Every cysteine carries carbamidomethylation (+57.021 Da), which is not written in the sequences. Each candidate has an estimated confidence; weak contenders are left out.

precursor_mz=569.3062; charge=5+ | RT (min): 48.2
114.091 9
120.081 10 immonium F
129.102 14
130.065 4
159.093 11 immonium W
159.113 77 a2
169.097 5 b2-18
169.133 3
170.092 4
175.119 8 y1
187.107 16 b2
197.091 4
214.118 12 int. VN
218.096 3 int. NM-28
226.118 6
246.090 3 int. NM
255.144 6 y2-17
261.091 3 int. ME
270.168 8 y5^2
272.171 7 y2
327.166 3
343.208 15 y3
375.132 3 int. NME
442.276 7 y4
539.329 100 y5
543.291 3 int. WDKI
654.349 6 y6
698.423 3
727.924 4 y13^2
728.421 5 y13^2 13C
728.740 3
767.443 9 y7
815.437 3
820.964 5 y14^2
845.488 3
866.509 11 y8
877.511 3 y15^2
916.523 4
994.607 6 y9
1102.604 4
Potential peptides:
1) SVVNMEWDKIWAFNKKVIDPVAPR (prob. 0.99)
Modified residues: none | Molecular formula: C132H204N34O34S | Precursor error: -1.9 ppm | Intensity explained: 84% | Source protein: Bifunctional glutamate/proline--tRNA ligase (EPRS1, P07814) | Location: 483-506 | Organism: Homo sapiens | Residues whose order the peaks leave open: S1-V2, V3-K9, A12-K15

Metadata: Taxon: Homo sapiens. The peptides come from proteins digested with trypsin. Fragmentation mode: HCD.